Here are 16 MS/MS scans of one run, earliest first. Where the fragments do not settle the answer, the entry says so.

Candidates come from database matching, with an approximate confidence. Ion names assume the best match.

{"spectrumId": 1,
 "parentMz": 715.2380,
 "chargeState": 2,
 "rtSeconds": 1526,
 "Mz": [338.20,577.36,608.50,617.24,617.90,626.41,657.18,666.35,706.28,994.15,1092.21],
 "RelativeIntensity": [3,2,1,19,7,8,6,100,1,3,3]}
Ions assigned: none made
Best candidate: no confident match

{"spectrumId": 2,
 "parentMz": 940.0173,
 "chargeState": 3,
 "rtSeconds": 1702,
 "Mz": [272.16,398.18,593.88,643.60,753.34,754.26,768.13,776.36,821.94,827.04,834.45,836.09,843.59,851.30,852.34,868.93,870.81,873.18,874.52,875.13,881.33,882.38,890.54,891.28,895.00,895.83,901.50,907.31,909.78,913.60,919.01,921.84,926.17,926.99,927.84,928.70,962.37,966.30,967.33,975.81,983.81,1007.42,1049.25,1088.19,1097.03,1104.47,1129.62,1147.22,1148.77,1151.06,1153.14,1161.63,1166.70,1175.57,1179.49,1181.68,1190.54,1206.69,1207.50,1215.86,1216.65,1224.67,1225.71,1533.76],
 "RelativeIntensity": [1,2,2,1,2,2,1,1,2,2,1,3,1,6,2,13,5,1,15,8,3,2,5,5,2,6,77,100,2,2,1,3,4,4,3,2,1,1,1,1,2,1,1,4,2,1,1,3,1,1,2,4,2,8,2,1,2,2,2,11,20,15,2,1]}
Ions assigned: b19 2+ at 1161.63, y10-H3PO4 2+ at 593.88, y14-H2O 2+ at 891.28, y21-H3PO4 2+ at 1215.86, b15-H3PO4 2+ at 870.81, b21-H3PO4 2+ at 1224.67, p-H3PO4 3+ at 907.31
Best candidate: C[Carbamidomethyl]EESGLERGEEQEHS[Phospho]EPEEGS[Phospho]PR with an M+1 precursor
Reliability: 75%
Lower-ranked matches: C[Carbamidomethyl]EES[Phospho]GLERGEEQEHSEPEEGS[Phospho]PR with an M+1 precursor, probability 20%
The doubt is over which residue is modified.

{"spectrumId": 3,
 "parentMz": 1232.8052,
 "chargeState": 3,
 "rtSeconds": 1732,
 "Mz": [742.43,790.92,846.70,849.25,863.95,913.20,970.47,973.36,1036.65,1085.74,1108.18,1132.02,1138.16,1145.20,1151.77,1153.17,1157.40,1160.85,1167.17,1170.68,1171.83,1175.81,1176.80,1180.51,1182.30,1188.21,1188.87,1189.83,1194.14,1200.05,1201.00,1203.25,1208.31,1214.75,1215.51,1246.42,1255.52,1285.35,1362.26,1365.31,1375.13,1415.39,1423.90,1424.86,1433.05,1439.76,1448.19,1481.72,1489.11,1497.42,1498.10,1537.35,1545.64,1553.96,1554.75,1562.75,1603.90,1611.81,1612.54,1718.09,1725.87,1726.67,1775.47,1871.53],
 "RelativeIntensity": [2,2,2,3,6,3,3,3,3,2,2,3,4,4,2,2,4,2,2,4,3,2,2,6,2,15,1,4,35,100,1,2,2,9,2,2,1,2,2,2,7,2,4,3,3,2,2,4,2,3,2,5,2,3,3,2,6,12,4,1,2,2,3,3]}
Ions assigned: y8 at 973.36, y16 2+ at 970.47, y20 2+ at 1194.14, y25 2+ at 1481.72, y27 2+ at 1603.90, b8 at 849.25, b17 at 1871.53, b27 2+ at 1553.96, b31 2+ at 1775.47, y10-H3PO4 at 1157.40, y15-H3PO4 2+ at 863.95, y21-H3PO4 2+ at 1180.51, y24-H3PO4 2+ at 1375.13, b28 2+ or y14-H3PO4 at 1611.81, p-H3PO4 3+ at 1200.05
Best candidate: VSSTDDEDTC[Carbamidomethyl]QAGC[Carbamidomethyl]TEDDETSHS[Phospho]DRDIDNNVK with an M+1 precursor
Reliability: 50%
Lower-ranked matches: VSSTDDEDTC[Carbamidomethyl]QAGC[Carbamidomethyl]TEDDETS[Phospho]HSDRDIDNNVK with an M+1 precursor, probability 35%; VSSTDDEDTC[Carbamidomethyl]QAGC[Carbamidomethyl]TEDDET[Phospho]SHSDRDIDNNVK with an M+1 precursor, probability 15%
The doubt is over which residue is modified.

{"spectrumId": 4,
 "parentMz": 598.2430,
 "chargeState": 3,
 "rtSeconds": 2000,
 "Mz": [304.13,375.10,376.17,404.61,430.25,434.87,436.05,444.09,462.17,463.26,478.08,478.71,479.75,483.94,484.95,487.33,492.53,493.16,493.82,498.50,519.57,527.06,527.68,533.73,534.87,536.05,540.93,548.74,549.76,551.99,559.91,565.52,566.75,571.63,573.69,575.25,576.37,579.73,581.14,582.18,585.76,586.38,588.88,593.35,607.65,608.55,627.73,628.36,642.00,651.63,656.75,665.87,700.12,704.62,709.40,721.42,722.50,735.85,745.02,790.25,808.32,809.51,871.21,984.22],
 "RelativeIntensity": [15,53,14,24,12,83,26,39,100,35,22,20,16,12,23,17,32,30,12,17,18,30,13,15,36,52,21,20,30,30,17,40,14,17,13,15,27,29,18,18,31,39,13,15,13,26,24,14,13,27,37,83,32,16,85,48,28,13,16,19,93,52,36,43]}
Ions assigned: y2 at 304.13, y3 at 375.10, y4 at 462.17, y5 at 593.35, y6 at 721.42, y7 at 808.32, y7 2+ at 404.61, b8 at 871.21, b9 at 984.22, b9 2+ at 492.53, b10 2+ at 536.05, b12 2+ at 665.87, b13 2+ at 709.40, b14 2+ at 745.02, y5-H2O at 575.25, b10-H3PO4 2+ at 487.33, b14-H2O 2+ at 735.85, y7-H2O or y14 2+ at 790.25, p-H3PO4 3+ at 565.52, y3 isotope at 376.17, y4 isotope at 463.26, y6 isotope at 722.50, y7 isotope at 809.51
Best candidate: GRSS[Phospho]GAC[Carbamidomethyl]DISQMSAER with an M+1 precursor
Reliability: 50%
Lower-ranked matches: GRS[Phospho]SGAC[Carbamidomethyl]DISQMSAER with an M+1 precursor, probability 45%
The doubt is over which residue is modified.

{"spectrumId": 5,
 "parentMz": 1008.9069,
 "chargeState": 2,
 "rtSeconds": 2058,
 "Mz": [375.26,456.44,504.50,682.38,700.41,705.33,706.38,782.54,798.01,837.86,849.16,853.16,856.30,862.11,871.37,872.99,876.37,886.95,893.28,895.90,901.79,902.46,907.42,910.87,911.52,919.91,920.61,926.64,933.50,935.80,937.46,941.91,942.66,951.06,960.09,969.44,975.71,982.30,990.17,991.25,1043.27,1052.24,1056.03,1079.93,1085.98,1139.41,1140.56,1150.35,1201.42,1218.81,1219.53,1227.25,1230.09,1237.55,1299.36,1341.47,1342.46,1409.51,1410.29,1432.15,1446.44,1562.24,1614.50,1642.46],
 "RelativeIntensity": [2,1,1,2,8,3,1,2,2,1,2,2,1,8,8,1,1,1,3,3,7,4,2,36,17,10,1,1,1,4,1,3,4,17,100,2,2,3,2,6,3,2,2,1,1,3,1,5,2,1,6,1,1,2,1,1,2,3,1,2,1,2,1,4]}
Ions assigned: y6 at 700.41, b9 at 1150.35, b13 at 1642.46, b14 2+ at 871.37, b15 2+ at 935.80, b9-H3PO4 at 1052.24, b10-H3PO4 at 1219.53, p-H3PO4 2+ at 960.09
Best candidate: S[Phospho]SRRS[Phospho]SSELS[Phospho]PEVVEK
Reliability: 20%
Lower-ranked matches: S[Phospho]S[Phospho]RRSSSELS[Phospho]PEVVEK, probability 20%; SSRRSS[Phospho]S[Phospho]ELS[Phospho]PEVVEK, probability 15%; SS[Phospho]RRS[Phospho]SSELS[Phospho]PEVVEK, probability 10%
The doubt is over which residue is modified.

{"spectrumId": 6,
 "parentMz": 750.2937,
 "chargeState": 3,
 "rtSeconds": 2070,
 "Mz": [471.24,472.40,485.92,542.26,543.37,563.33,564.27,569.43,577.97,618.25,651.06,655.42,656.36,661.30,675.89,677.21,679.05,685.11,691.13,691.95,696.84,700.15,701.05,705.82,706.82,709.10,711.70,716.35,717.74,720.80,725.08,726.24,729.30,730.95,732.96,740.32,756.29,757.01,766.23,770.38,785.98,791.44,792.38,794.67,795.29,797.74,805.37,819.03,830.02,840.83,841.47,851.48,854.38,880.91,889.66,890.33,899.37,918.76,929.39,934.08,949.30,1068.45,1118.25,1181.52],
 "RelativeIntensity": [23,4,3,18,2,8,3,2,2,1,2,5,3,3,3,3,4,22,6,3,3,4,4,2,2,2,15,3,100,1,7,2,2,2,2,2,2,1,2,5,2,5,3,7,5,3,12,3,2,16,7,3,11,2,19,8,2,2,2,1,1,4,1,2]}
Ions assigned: y4 at 471.24, y5 at 542.26, y6 at 655.42, y7 at 770.38, y8 at 899.37, y14 2+ at 851.48, b5 at 661.30, b8 at 1068.45, b10 2+ at 675.89, b12 2+ at 797.74, b13 2+ at 854.38, b5-H3PO4 at 563.33, b8-H3PO4 2+ at 485.92, b9-H3PO4 2+ at 569.43, b11-H3PO4 2+ at 691.13, b13-H3PO4 2+ at 805.37, b14-H3PO4 2+ at 840.83, b14 2+ or b15-H3PO4 2+ at 889.66, p-H3PO4 3+ at 717.74, y4 isotope at 472.40, y5 isotope at 543.37, b5-H3PO4 isotope at 564.27, y6 isotope at 656.36
Best candidate: RHS[Phospho]SLPT[Phospho]ES[Phospho]DEDIAPAQR
Reliability: 50%
Lower-ranked matches: RHSS[Phospho]LPT[Phospho]ES[Phospho]DEDIAPAQR, probability 45%
The doubt is over which residue is modified.

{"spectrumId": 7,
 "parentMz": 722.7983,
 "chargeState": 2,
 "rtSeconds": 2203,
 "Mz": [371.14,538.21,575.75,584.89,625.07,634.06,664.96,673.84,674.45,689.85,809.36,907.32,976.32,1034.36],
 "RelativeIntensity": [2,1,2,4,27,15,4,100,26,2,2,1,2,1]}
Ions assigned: y3 at 371.14, y4 at 538.21, b6 at 907.32, y8-H3PO4 at 1034.36, b6-H3PO4 at 809.36, b7-H3PO4 at 976.32, p-H3PO4 2+ at 673.84
Best candidate: RRS[Phospho]FS[Phospho]IS[Phospho]PVR
Reliability: 85%
Error: -0.4 ppm
Backbone bonds with an ion: 2 of 9
Order not shown by the fragments: R1-I6, P8-R10

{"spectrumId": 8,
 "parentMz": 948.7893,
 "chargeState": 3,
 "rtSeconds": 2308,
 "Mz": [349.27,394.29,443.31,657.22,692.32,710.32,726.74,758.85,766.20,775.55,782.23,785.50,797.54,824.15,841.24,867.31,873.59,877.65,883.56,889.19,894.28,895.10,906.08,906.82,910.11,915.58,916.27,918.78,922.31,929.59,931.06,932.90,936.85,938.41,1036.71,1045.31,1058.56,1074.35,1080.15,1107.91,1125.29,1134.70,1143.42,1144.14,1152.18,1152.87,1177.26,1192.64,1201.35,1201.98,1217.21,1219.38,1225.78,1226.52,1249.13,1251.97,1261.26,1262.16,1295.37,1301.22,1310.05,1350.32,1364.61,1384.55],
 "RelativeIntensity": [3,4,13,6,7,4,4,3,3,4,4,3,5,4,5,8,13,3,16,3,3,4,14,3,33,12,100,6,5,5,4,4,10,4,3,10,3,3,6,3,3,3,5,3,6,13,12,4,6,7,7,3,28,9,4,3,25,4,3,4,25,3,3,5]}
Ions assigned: y4 at 443.31, y7 at 710.32, y8 at 797.54, y14 2+ at 775.55, y19 2+ at 1045.31, y21 2+ at 1177.26, y22 2+ at 1225.78, y23 2+ at 1261.26, y24 2+ at 1310.05, y25 3+ at 906.08, b4 at 394.29, b17 2+ at 931.06, b7-H3PO4 at 657.22, b22-H3PO4 2+ at 1152.18, y24 3+ or b16 2+ at 873.59, p-H3PO4 3+ at 916.27
Best candidate: KPPAPPS[Phospho]PVQSQS[Phospho]PSTNWSPAVPAKK with an M+1 precursor
Reliability: 50%
Lower-ranked matches: KPPAPPS[Phospho]PVQSQSPSTNWS[Phospho]PAVPAKK with an M+1 precursor, probability 10%; KPPAPPS[Phospho]PVQSQSPS[Phospho]TNWSPAVPAKK with an M+1 precursor, probability 10%; KPPAPPS[Phospho]PVQSQSPST[Phospho]NWSPAVPAKK with an M+1 precursor, probability 5%
The doubt is over which residue is modified.

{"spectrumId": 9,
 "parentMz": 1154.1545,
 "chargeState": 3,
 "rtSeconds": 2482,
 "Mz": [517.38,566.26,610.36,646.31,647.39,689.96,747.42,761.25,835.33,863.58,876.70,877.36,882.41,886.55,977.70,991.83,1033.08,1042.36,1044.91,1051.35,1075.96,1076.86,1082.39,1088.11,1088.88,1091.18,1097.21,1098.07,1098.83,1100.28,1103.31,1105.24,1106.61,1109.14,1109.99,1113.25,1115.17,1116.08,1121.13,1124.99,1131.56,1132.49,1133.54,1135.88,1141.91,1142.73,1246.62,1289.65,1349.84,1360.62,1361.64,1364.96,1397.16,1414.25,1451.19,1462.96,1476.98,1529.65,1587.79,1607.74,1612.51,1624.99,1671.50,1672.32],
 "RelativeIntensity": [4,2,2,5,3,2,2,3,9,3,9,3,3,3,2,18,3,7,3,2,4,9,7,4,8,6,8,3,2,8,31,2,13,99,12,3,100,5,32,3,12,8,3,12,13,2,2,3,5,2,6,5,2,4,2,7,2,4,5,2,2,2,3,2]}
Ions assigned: y5 at 517.38, y6 at 646.31, y7 at 761.25, y11 at 1131.56, y11 2+ at 566.26, y15 at 1671.50, y18 2+ at 991.83, y23 2+ at 1289.65, y25 2+ at 1397.16, b19 2+ at 1100.28, b24 2+ at 1349.84, b13-H3PO4 2+ at 689.96, b20-H3PO4 2+ at 1115.17, p-H3PO4 3+ at 1121.13, y11 isotope at 1132.49, y15 isotope at 1672.32
Best candidate: ERPLGLTNGAHYS[Phospho]PLTS[Phospho]DEEPGSEDEPSSAR with an M+2 precursor
Reliability: 55%
Lower-ranked matches: ERPLGLTNGAHYS[Phospho]PLT[Phospho]SDEEPGSEDEPSSAR with an M+2 precursor, probability 10%; ERPLGLTN[Deamidated]GAHY[Phospho]SPLTS[Phospho]DEEPGSEDEPSSAR with an M+1 precursor, probability 5%; ERPLGLT[Phospho]NGAHYSPLTS[Phospho]DEEPGSEDEPSSAR with an M+2 precursor, probability 5%

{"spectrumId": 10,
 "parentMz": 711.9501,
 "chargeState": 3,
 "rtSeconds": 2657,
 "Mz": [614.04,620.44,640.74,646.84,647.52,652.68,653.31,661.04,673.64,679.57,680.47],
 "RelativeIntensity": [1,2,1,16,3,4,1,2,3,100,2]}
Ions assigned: none made
Best candidate: unassigned

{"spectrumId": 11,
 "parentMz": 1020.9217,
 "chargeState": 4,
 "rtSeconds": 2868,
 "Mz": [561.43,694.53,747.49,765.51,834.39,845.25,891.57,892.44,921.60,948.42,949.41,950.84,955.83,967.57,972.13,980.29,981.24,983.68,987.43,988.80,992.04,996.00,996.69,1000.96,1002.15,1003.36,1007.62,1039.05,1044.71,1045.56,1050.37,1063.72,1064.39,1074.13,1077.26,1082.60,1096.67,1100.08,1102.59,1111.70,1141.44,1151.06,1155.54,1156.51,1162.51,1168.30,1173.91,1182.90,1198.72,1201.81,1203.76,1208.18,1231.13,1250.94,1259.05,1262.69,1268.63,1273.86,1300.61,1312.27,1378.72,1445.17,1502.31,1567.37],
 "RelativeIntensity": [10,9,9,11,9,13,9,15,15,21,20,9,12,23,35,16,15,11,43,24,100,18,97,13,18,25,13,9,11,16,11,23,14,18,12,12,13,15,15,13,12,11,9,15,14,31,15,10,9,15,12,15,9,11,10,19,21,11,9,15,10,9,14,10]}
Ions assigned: y5 at 561.43, y7 at 747.49, y8 at 834.39, y9 at 891.57, y10 at 948.42, y17 2+ at 967.57, b12 2+ at 694.53, b19 2+ at 1074.13, b25 2+ at 1502.31, b18-H2O 2+ at 972.13, a9 at 987.43, b20 2+ or y30 3+ at 1155.54
Best candidate: LAESSKQDRENEEGDTGNWYS[Phospho]S[Phospho]DEDEGGSSVTSILK with an M+1 precursor
Reliability: 60%
Lower-ranked matches: LAESSKQDRENEEGDTGNWY[Phospho]SS[Phospho]DEDEGGSSVTSILK with an M+1 precursor, probability 5%; LAESSKQDRENEEGDTGNWY[Phospho]S[Phospho]SDEDEGGSSVTSILK with an M+1 precursor, probability 5%
The doubt is over which residue is modified.

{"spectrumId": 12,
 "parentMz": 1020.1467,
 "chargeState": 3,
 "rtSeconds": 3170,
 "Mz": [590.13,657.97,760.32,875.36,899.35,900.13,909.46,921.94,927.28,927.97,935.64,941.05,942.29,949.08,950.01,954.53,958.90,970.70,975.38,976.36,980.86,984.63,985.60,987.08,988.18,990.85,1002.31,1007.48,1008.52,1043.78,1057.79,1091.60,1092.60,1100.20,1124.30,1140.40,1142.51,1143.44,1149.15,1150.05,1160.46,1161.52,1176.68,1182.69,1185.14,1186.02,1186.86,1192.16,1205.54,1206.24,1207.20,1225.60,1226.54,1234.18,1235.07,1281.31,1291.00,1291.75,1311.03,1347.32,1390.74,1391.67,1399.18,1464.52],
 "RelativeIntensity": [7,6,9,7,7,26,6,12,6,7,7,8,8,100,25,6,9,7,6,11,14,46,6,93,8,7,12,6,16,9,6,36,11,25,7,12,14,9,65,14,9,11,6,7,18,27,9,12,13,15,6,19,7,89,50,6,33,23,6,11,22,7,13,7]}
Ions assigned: y16 2+ at 949.08, y17 2+ at 984.63, y19 2+ at 1091.60, y20 2+ at 1149.15, y21 2+ at 1205.54, y22 2+ at 1234.18, y23 2+ at 1291.00, y24 2+ at 1347.32, y25 2+ at 1390.74, b7 at 760.32, b8 at 875.36, b11 at 1160.46, y17-H3PO4 2+ at 935.64, y20-H3PO4 2+ at 1100.20, y22-H3PO4 2+ at 1185.14, b11-H2O at 1142.51, p-H3PO4 3+ at 987.08, b11-H2O isotope at 1143.44
Best candidate: LYSLLGIDLTAPSNNSSPRDS[Phospho]PC[Carbamidomethyl]KENK with an M+2 precursor
Reliability: 55%
Lower-ranked matches: LYSLLGIDLTAPSNNSS[Phospho]PRDSPC[Carbamidomethyl]KENK with an M+2 precursor, probability 10%; LYSLLGIDLTAPSNN[Deamidated]SSPRDS[Phospho]PC[Carbamidomethyl]KENK with an M+1 precursor, probability 5%; LYSLLGIDLTAPSN[Deamidated]NSSPRDS[Phospho]PC[Carbamidomethyl]KENK with an M+1 precursor, probability 5%

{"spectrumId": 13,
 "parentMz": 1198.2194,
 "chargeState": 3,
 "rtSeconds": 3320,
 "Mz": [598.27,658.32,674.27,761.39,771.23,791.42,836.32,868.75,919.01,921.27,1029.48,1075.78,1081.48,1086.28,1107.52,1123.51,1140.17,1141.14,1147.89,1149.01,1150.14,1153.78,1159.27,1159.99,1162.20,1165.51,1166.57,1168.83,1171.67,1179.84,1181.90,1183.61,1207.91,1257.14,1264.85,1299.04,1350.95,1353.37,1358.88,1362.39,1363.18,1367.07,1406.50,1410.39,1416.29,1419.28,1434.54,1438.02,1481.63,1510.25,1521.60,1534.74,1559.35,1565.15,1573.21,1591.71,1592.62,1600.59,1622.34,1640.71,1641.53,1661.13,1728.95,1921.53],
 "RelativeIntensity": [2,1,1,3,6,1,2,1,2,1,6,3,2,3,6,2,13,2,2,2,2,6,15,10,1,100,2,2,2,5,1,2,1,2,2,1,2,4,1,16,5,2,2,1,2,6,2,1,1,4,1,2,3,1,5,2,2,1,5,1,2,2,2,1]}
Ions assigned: y7 at 761.39, y19 2+ at 1029.48, y25 2+ at 1362.39, y29 2+ at 1559.35, b30 2+ at 1622.34, y25-H2O 2+ at 1353.37, y29-H3PO4 2+ at 1510.25, b8-H3PO4 at 771.23, b30-H3PO4 2+ at 1573.21, y31 3+ or b32 3+ at 1140.17, p-H3PO4 3+ at 1165.51
Best candidate: SSHYGGS[Phospho]LPNVNQIGC[Carbamidomethyl]GLAEFQSPLHSPLDSSR with an M+1 precursor
Reliability: 90%
Backbone bonds with an ion: 5 of 32
Order not shown by the fragments: S1-Y4, G5-L8, P9-I14, G15-H26, S27-D30, S31-R33

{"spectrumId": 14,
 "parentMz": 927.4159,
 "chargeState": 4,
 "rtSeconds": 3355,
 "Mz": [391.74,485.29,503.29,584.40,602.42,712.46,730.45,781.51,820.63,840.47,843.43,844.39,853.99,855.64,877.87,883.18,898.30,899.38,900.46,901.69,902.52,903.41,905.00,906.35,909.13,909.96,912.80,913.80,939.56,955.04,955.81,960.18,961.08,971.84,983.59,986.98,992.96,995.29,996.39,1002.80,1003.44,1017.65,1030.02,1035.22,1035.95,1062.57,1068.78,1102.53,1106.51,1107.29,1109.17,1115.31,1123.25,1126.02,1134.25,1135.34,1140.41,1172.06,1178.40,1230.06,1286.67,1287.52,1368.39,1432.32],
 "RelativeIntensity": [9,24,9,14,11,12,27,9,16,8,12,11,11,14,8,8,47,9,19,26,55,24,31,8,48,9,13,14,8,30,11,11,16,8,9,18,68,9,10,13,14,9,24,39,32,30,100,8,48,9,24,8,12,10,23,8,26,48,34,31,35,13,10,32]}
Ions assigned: y4 at 503.29, y5 at 602.42, y6 at 730.45, y7 at 843.43, y18 2+ at 1106.51, b10 at 1003.44, b22 2+ at 1230.06, b22 3+ at 820.63, b23 2+ at 1286.67, b24 2+ at 1368.39, b25 2+ at 1432.32, b25 3+ at 955.04, b28 3+ at 1068.78, b30 3+ at 1140.41, y4-H2O at 485.29, y5-H2O at 584.40, y6-H2O at 712.46, b18-H3PO4 2+ at 961.08, y16 2+ or b26 3+ at 992.96, p-H3PO4 4+ at 902.52
Best candidate: RKGSDDDGGDS[Phospho]PVQDIDT[Phospho]PEVDLYQLQVNTLR with an M+1 precursor
Reliability: 70%
Lower-ranked matches: RKGS[Phospho]DDDGGDS[Phospho]PVQDIDTPEVDLYQLQVNTLR with an M+1 precursor, probability 15%
The doubt is over which residue is modified.

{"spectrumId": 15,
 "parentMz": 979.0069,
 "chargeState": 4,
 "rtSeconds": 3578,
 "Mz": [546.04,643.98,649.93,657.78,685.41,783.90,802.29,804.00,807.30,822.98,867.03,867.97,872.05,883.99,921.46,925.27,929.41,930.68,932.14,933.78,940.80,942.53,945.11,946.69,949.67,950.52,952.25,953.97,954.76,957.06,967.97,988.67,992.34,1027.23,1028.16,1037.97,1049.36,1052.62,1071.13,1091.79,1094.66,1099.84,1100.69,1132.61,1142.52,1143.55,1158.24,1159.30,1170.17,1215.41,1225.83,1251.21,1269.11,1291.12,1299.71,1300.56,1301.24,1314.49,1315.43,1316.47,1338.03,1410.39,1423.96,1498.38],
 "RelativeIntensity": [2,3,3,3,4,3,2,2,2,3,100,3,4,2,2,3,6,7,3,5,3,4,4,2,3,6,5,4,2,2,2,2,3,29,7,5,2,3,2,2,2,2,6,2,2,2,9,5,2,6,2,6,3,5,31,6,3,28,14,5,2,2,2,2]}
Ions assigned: y19 2+ at 1100.69, y20 2+ at 1158.24, y21 2+ at 1251.21, y22 2+ at 1299.71, y22 3+ at 867.03, b7 at 802.29, b11 at 1215.41, b12 at 1314.49, y18 2+ or b18 2+ at 1027.23
Best candidate: VVQC[Carbamidomethyl]SDLGLDKVPWDFPPDTTLLDLQNNKITEIK with an M+1 precursor
Reliability: 90%
Backbone bonds with an ion: 6 of 33
Order not shown by the fragments: V1-L7, G8-K11, F16-K34

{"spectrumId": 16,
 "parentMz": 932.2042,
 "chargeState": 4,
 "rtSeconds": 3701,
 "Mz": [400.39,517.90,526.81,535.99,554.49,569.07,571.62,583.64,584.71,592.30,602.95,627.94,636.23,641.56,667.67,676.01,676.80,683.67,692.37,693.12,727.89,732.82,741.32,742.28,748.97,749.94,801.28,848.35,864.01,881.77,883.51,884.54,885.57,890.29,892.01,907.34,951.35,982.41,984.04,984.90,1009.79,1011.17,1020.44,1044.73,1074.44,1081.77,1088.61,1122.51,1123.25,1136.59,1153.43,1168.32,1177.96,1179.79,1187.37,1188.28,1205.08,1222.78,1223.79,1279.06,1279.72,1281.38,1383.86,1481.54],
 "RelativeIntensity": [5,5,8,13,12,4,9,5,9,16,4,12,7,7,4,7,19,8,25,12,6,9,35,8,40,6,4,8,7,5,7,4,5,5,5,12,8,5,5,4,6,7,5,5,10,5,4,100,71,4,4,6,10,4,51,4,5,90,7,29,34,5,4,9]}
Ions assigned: y10 2+ at 602.95, y18 2+ at 1009.79, y20 2+ at 1122.51, y20 3+ at 748.97, y21 2+ at 1187.37, y22 2+ at 1222.78, y23 2+ at 1279.06, b9 at 1168.32, b9 2+ at 584.71, b10 at 1281.38, b11 2+ at 676.80, b12 at 1481.54, b5-H3PO4 at 554.49, b9-H3PO4 2+ at 535.99, b10-H3PO4 2+ at 592.30, b11-H3PO4 2+ at 627.94, b12-H3PO4 2+ at 692.37, b16-H3PO4 2+ at 883.51, b12 2+ or b13-H3PO4 2+ at 741.32, y19 2+ or y9-NH3 at 1074.44
Best candidate: LRSQS[Phospho]EC[Carbamidomethyl]QVLAEPEGVVAADWDILMQPPPRPR with an M+1 precursor
Reliability: 45%
Lower-ranked matches: LRS[Phospho]QSEC[Carbamidomethyl]QVLAEPEGVVAADWDILMQPPPRPR with an M+1 precursor, probability 45%
The doubt is over which residue is modified.

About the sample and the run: Organism: Mus musculus. Part of a tissue atlas of mouse protein expression and phosphorylation across nine tissues. These runs hold brain protein expression profiled by GeLC-MS, with 12 gel slices, and testis phosphoproteome profiled by SCX fractionation and IMAC enrichment, with 12 fractions each injected twice. The peptides result from digestion with trypsin. Fragmentation by CID; spectra measured on LTQ Orbitrap. Expect fragment mass errors of up to 0.5 m/z.